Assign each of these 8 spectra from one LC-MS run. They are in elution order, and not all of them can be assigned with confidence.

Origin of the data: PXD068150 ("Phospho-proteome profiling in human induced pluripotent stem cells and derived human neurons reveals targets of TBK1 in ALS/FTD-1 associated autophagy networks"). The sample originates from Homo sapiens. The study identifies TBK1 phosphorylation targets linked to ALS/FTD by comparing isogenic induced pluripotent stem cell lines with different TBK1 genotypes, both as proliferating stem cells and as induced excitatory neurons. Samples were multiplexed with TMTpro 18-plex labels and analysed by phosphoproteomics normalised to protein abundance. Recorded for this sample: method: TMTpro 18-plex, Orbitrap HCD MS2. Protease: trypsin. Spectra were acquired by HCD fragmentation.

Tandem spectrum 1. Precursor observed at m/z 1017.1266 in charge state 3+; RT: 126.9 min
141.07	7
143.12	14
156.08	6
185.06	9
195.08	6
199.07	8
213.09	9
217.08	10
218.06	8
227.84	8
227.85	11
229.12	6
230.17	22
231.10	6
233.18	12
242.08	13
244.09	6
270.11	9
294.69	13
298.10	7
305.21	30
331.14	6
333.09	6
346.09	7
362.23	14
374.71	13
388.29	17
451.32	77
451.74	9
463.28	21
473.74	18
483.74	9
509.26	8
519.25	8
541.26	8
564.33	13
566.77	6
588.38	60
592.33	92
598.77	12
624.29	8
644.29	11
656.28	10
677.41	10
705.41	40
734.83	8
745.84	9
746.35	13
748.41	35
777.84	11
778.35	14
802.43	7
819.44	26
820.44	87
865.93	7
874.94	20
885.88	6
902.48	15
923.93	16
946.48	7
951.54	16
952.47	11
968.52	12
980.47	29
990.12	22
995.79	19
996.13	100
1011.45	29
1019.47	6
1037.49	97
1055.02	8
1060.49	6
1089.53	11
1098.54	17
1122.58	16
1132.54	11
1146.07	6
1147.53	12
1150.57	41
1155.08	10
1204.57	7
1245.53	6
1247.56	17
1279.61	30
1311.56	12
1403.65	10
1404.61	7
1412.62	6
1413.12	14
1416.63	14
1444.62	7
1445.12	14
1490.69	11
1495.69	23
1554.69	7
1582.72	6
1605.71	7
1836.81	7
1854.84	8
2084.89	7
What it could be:
#1 [TMTpro]-GTELDC[Carbamidomethyl]GIETDSGVDDDM[Oxidation]AC[Carbamidomethyl]HK[TMTpro]: 99%
Monoisotopic mass: 3048.3608 Da
Backbone bonds with an ion: 19 of 21
Annotated peaks:
* 199.07 = internal TD-H2O
* 213.09 = internal TE-H2O
* 217.08 = internal TD
* 218.06 = internal C[Carbamidomethyl]G
* 229.12 = internal LD
* 231.10 = internal TE
* 294.69 = y2^2+
* 298.10 = internal C[Carbamidomethyl]H
* 305.21 = tag ion
* 331.14 = internal C[Carbamidomethyl]GI
* 333.09 = internal DC[Carbamidomethyl]G
* 346.09 = internal DDD
* 362.23 = b1
* 374.71 = y3^2+
* 451.32 = y1
* 451.74 = y5-CH4SO^2+
* 463.28 = b2
* 483.74 = y5^2+
* 509.26 = y6-CH4SO^2+
* 541.26 = y6^2+
* 564.33 = a3
* 566.77 = y7-CH4SO^2+
* 588.38 = y2
* 592.33 = b3
* 598.77 = y7^2+
* 624.29 = y8-CH4SO^2+
* 656.28 = y8^2+
* 677.41 = a4
* 705.41 = b4
* 745.84 = y11-CH4SO^2+
* 746.35 = y11-CH4SO^2+ 13C
* 748.41 = y3
* 777.84 = y11^2+
* 778.35 = y11^2+ 13C
* 802.43 = b5-H2O
* 819.44 = y4
* 820.44 = b5
* 885.88 = y13^2+
* 902.48 = y5-CH4SO
* 952.47 = a6
* 980.47 = b6
* 995.79 = p-CH4SO^3+
* 1011.45 = p-NH3^3+
* 1019.47 = b7-H2O
* 1037.49 = b7
* 1122.58 = a8
* 1132.54 = y7-CH4SO
* 1150.57 = b8
* 1247.56 = y8-CH4SO
* 1279.61 = b9
* 1311.56 = y8
* 1403.65 = y10-CH4SO
* 1490.69 = y11-CH4SO
* 1495.69 = b11
* 1554.69 = y11
* 1582.72 = b12
* 1605.71 = y12-CH4SO

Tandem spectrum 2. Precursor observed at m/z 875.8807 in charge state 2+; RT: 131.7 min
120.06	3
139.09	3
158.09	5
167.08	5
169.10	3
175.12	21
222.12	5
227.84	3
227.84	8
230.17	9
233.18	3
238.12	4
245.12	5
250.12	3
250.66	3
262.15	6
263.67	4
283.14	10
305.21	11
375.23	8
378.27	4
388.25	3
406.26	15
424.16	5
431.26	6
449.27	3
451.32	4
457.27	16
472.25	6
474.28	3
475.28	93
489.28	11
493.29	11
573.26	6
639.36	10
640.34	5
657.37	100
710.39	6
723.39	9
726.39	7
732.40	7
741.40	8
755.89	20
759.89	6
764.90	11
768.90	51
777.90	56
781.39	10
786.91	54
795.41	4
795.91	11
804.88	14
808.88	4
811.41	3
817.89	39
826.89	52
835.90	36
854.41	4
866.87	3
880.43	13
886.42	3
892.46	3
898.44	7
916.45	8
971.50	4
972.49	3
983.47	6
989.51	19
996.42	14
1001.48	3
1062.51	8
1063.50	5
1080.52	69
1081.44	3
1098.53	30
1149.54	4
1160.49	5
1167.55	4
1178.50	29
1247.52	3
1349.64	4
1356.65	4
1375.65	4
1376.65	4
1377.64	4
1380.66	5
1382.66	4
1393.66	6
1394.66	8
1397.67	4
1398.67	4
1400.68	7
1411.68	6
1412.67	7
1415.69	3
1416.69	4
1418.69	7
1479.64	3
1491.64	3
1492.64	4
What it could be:
#1 [TMTpro]-TS[Phospho]PPC[Carbamidomethyl]S[Phospho]PANLSR: 99%
Monoisotopic mass: 1749.7483 Da
Backbone bonds with an ion: 8 of 11
Annotated peaks:
* 158.09 = y1-NH3
* 169.10 = internal PA
* 175.12 = y1
* 245.12 = y2-NH3
* 262.15 = y2
* 283.14 = internal PAN
* 305.21 = tag ion
* 375.23 = y3
* 378.27 = a1
* 406.26 = b1
* 472.25 = y4-NH3
* 475.28 = b2-H3PO4
* 489.28 = y4
* 573.26 = b2
* 639.36 = y6-H2O
* 640.34 = y6-NH3
* 657.37 = y6
* 726.39 = y7-H3PO4
* 826.89 = p-H3PO4^2+
* 866.87 = p-H2O^2+
* 886.42 = y8-H3PO4
* 983.47 = y9-H3PO4
* 996.42 = b6-H3PO4
* 1080.52 = y10-H3PO4
* 1081.44 = y9
* 1160.49 = y10-H2O
* 1178.50 = y10
* 1247.52 = y11-H3PO4

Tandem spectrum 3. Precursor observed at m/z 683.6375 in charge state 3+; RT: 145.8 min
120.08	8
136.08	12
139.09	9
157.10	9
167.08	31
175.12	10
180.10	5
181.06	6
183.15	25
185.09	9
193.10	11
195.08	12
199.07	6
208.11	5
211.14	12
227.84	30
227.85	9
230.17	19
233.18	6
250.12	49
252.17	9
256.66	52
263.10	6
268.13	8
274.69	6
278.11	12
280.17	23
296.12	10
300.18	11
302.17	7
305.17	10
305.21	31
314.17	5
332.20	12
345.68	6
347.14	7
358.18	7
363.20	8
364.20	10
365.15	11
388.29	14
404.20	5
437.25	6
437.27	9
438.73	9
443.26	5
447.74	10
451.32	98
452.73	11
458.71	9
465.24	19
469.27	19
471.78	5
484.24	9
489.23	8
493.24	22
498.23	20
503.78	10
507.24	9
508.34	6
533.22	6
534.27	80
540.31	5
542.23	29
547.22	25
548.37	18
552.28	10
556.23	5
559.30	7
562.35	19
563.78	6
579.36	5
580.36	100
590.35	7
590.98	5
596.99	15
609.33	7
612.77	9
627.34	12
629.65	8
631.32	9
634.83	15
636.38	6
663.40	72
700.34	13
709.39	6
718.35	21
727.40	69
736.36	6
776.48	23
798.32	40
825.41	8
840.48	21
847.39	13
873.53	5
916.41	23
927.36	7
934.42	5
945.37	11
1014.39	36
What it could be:
#1 [TMTpro]-C[Carbamidomethyl]S[Phospho]PSES[Phospho]PLM[Oxidation]EK[TMTpro]: 95%
#2 [TMTpro]-C[Carbamidomethyl]SPS[Phospho]ES[Phospho]PLM[Oxidation]EK[TMTpro]: 5%
The doubt is over which residue is modified.
Monoisotopic mass: 2047.8894 Da
Backbone bonds with an ion: 7 of 10
Annotated peaks (best match):
* 305.21 = tag ion
* 332.20 = y3-CH4SO^2+
* 358.18 = internal PLM[Oxidation]
* 364.20 = y3^2+
* 437.25 = a1
* 437.27 = y5-CH4SO^2+
* 451.32 = y1
* 465.24 = b1
* 469.27 = y5^2+
* 503.78 = y6-H3PO4^2+
* 534.27 = b2-H3PO4
* 562.35 = y2-H2O
* 580.36 = y2
* 631.32 = b3-H3PO4
* 663.40 = y3-CH4SO
* 709.39 = y3-H2O
* 718.35 = b4-H3PO4
* 727.40 = y3
* 776.48 = y4-CH4SO
* 798.32 = b4-H2O
* 840.48 = y4
* 847.39 = b5-H3PO4
* 873.53 = y5-CH4SO
* 927.36 = b5-H2O
* 945.37 = b5
* 1014.39 = b6-H3PO4

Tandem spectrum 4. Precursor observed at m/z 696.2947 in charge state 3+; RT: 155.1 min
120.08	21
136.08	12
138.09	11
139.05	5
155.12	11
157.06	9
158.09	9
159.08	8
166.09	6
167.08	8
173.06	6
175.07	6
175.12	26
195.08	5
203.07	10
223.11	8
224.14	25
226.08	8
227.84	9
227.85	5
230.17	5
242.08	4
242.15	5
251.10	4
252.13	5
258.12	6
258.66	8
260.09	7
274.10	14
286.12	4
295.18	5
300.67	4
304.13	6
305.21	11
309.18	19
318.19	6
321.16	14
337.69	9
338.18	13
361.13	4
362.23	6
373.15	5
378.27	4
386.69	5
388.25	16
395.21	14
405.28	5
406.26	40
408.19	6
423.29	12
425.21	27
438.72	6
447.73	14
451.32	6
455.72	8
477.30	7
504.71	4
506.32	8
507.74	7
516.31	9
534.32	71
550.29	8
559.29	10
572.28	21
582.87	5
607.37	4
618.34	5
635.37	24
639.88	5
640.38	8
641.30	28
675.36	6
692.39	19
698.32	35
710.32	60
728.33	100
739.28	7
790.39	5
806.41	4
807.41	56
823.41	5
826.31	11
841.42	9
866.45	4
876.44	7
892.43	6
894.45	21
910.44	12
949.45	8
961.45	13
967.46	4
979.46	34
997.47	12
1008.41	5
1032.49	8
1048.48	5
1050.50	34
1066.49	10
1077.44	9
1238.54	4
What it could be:
#1 [TMTpro]-TQTGDSSS[Phospho]ISS[Phospho]FSYR: 85%
#2 [TMTpro]-TQTGDSSS[Phospho]IS[Phospho]SFSYR: 5%
#3 [TMTpro]-TQTGDSS[Phospho]SISS[Phospho]FSYR: 5%
The doubt is over which residue is modified.
Monoisotopic mass: 2085.8618 Da
Backbone bonds with an ion: 12 of 14
Annotated peaks (best match):
* 120.08 = Imm-F
* 136.08 = Imm-Y
* 157.06 = internal SS-H2O
* 158.09 = y1-NH3
* 159.08 = internal TG
* 173.06 = internal GD
* 175.07 = internal SS
* 175.12 = y1
* 203.07 = internal DS
* 223.11 = internal SY-CO
* 242.08 = internal GDS-H2O
* 251.10 = internal SY
* 260.09 = internal GDS
* 274.10 = internal TGD
* 305.21 = tag ion
* 321.16 = y2-NH3
* 338.18 = y2
* 361.13 = y5-H2O^2+
* 378.27 = a1
* 406.26 = b1
* 408.19 = y3-NH3
* 425.21 = y3
* 504.71 = y8-H3PO4^2+
* 506.32 = a2
* 516.31 = b2-H2O
* 534.32 = b2
* 572.28 = y4
* 607.37 = a3
* 618.34 = b3-NH3
* 635.37 = b3
* 641.30 = y5-H3PO4
* 675.36 = b4-NH3
* 692.39 = b4
* 728.33 = y6-H3PO4
* 739.28 = y5
* 790.39 = b5-NH3
* 807.41 = b5
* 826.31 = y6
* 841.42 = y7-H3PO4
* 866.45 = a6
* 876.44 = b6-H2O
* 894.45 = b6
* 1008.41 = y8-H3PO4
* 1050.50 = b8-H3PO4

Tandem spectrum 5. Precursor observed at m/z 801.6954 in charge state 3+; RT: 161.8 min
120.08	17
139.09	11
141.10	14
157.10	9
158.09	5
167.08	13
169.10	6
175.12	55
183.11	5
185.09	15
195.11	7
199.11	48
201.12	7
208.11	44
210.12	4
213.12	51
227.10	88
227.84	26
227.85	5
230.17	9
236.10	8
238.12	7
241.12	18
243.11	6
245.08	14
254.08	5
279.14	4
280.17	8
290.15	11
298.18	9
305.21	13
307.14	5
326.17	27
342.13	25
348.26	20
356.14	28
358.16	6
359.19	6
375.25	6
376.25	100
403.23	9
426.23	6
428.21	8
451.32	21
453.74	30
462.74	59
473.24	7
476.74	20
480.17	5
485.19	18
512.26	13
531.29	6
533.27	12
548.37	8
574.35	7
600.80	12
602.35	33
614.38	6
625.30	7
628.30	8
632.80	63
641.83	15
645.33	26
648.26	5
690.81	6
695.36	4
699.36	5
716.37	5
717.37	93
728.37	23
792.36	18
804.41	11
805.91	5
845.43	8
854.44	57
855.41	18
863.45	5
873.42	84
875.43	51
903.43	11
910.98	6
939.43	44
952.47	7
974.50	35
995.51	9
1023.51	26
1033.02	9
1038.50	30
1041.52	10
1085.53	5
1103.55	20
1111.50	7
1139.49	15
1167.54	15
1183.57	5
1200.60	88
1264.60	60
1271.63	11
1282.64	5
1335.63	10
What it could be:
#1 [TMTpro]-APEDSS[Phospho]PAPEVFM[Oxidation]NQLDR: 85%
Monoisotopic mass: 2402.0786 Da
Backbone bonds with an ion: 15 of 17
Annotated peaks:
* 120.08 = Imm-F
* 158.09 = y1-NH3
* 175.12 = y1
* 290.15 = y2
* 305.21 = tag ion
* 326.17 = internal PEV
* 342.13 = internal PED
* 348.26 = a1
* 376.25 = b1
* 403.23 = y3
* 473.24 = internal PEVF
* 531.29 = y4
* 574.35 = a3
* 600.80 = y10-CH4SO^2+
* 602.35 = b3
* 628.30 = y5-NH3
* 632.80 = y10^2+
* 645.33 = y5
* 699.36 = b4-H2O
* 717.37 = b4
* 728.37 = y6-CH4SO
* 792.36 = y6
* 804.41 = b5
* 873.42 = b6-H3PO4
* 875.43 = y7-CH4SO
* 939.43 = y7
* 974.50 = y8-CH4SO
* 1038.50 = y8
* 1041.52 = b8-H3PO4
* 1103.55 = y9-CH4SO
* 1111.50 = a8
* 1139.49 = b8
* 1167.54 = y9
* 1200.60 = y10-CH4SO
* 1264.60 = y10
* 1271.63 = y11-CH4SO
* 1335.63 = y11

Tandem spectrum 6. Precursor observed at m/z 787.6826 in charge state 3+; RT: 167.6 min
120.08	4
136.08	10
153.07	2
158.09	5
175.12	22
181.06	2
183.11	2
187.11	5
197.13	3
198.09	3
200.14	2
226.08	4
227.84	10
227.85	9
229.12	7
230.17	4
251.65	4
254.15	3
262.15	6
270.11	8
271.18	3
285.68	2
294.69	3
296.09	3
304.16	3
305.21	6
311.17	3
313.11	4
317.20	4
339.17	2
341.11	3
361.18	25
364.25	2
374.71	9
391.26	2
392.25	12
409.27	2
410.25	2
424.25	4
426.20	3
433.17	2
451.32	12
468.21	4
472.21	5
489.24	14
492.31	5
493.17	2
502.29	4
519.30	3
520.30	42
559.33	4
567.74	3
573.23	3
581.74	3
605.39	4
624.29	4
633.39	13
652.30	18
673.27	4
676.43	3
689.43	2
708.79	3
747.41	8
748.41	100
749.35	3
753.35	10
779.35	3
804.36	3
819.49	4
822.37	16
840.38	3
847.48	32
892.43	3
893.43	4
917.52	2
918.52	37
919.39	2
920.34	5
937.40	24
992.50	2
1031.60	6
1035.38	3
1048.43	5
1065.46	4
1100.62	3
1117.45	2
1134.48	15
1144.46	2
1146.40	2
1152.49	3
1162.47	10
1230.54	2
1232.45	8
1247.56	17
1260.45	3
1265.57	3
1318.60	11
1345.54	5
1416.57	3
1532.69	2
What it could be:
#1 [TMTpro]-SQIDVALS[Phospho]QDS[Phospho]TYQGER: 98%
Monoisotopic mass: 2360.0259 Da
Backbone bonds with an ion: 15 of 16
Annotated peaks:
* 136.08 = Imm-Y
* 158.09 = y1-NH3
* 175.12 = y1
* 229.12 = internal ID
* 304.16 = y2
* 305.21 = tag ion
* 361.18 = y3
* 364.25 = a1
* 392.25 = b1
* 472.21 = y4-NH3
* 489.24 = y4
* 492.31 = a2
* 502.29 = b2-H2O
* 520.30 = b2
* 605.39 = a3
* 633.39 = b3
* 652.30 = y5
* 673.27 = y11-H3PO4^2+
* 708.79 = y12-H3PO4^2+
* 748.41 = b4
* 753.35 = y6
* 819.49 = a5
* 822.37 = y7-H3PO4
* 847.48 = b5
* 918.52 = b6
* 920.34 = y7
* 937.40 = y8-H3PO4
* 1031.60 = b7
* 1035.38 = y8
* 1065.46 = y9-H3PO4
* 1100.62 = b8-H3PO4
* 1146.40 = y9-NH3
* 1232.45 = y10-H3PO4
* 1345.54 = y11-H3PO4
* 1416.57 = y12-H3PO4

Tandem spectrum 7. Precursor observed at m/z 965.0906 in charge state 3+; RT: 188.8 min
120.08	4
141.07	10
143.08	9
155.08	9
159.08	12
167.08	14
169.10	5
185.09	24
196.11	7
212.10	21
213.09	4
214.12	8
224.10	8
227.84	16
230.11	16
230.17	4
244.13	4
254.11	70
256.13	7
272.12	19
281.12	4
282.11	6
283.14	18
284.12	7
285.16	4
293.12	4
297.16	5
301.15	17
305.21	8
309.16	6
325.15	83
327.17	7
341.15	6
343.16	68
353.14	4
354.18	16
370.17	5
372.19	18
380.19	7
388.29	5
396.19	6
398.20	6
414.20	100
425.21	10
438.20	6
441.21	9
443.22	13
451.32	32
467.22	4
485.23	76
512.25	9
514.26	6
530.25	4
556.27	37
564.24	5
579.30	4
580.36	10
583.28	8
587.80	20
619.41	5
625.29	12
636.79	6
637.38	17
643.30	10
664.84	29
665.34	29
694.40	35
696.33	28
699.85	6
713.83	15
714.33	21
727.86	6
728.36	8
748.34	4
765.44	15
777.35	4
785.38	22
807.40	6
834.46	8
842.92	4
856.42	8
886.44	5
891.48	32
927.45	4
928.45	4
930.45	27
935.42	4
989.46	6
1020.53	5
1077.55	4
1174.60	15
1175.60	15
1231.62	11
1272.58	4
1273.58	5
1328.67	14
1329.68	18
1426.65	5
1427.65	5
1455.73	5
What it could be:
#1 [Acetyl]-AASAAAASAAAASAASGS[Phospho]PGPGEGS[Phospho]AGGEK[TMTpro]: 80%
#2 [Acetyl]-AASAAAASAAAAS[Phospho]AASGSPGPGEGS[Phospho]AGGEK[TMTpro]: 10%
#3 [Acetyl]-AASAAAASAAAASAAS[Phospho]GSPGPGEGS[Phospho]AGGEK[TMTpro]: 5%
The doubt is over which residue is modified.
Annotated peaks (best match):
* 141.07 = internal AS-H2O
* 143.08 = internal AA
* 155.08 = internal PG
* 159.08 = internal AS
* 167.08 = b2-H2O
* 185.09 = b2
* 212.10 = internal GPG
* 214.12 = internal AAA
* 230.11 = internal ASA
* 244.13 = a3
* 254.11 = b3-H2O
* 272.12 = b3
* 284.12 = internal PGE
* 285.16 = internal AAAA
* 301.15 = internal ASAA
* 305.21 = tag ion
* 309.16 = internal PGPG
* 325.15 = b4-H2O
* 341.15 = internal GPGE
* 343.16 = b4
* 396.19 = b5-H2O
* 414.20 = b5
* 438.20 = internal PGPGE
* 451.32 = y1
* 467.22 = b6-H2O
* 485.23 = b6
* 556.27 = b7
* 580.36 = y2
* 587.80 = y10-H3PO4^2+
* 625.29 = b8-H2O
* 636.79 = y10^2+
* 637.38 = y3
* 643.30 = b8
* 664.84 = y12-H3PO4^2+
* 665.34 = y12-H3PO4^2+ 13C
* 694.40 = y4
* 696.33 = b9-H2O
* 713.83 = y12^2+
* 714.33 = y12^2+ 13C
* 748.34 = y13-H3PO4^2+
* 765.44 = y5
* 785.38 = b10
* 834.46 = y6-H3PO4
* 856.42 = b11
* 891.48 = y7-H3PO4
* 927.45 = b12
* 928.45 = b12 13C
* 989.46 = y7
* 1020.53 = y8-H3PO4
* 1077.55 = y9-H3PO4
* 1174.60 = y10-H3PO4
* 1175.60 = y10-H3PO4 13C
* 1231.62 = y11-H3PO4
* 1272.58 = y10
* 1273.58 = y10 13C
* 1328.67 = y12-H3PO4
* 1329.68 = y12-H3PO4 13C
* 1426.65 = y12
* 1427.65 = y12 13C

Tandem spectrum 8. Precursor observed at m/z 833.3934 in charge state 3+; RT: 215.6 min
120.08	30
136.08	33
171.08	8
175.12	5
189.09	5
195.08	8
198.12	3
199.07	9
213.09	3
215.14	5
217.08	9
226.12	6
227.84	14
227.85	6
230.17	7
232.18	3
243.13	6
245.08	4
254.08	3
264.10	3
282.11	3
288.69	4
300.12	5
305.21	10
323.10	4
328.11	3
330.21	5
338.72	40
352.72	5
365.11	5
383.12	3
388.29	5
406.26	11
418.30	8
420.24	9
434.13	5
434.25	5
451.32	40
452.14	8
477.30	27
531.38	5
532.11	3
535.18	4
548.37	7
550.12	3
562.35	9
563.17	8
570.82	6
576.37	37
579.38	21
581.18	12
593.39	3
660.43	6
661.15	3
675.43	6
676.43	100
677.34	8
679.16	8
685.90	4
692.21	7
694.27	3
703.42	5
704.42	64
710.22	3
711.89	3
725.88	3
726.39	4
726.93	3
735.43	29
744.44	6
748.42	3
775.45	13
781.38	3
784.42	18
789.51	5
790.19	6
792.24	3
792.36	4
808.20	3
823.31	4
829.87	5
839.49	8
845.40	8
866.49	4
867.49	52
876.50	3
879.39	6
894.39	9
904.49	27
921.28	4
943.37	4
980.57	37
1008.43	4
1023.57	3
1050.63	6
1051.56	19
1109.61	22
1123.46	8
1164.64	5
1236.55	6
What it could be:
#1 [TMTpro]-LIEDEFIIDESDQS[Phospho]FASR: 65%
#2 [TMTpro]-LIEDEFIIDESDQSFAS[Phospho]R: 20%
#3 [TMTpro]-LIEDEFIIDES[Phospho]DQSFASR: 5%
The doubt is over which residue is modified.
Annotated peaks (best match):
* 120.08 = Imm-F
* 175.12 = y1
* 305.21 = tag ion
* 418.30 = b1
* 531.38 = b2
* 660.43 = b3
* 677.34 = y6-H3PO4
* 775.45 = b4
* 792.36 = y7-H3PO4
* 876.50 = a5
* 879.39 = y8-H3PO4
* 904.49 = b5
* 1008.43 = y9-H3PO4
* 1023.57 = a6
* 1051.56 = b6
* 1123.46 = y10-H3PO4
* 1164.64 = b7
* 1236.55 = y11-H3PO4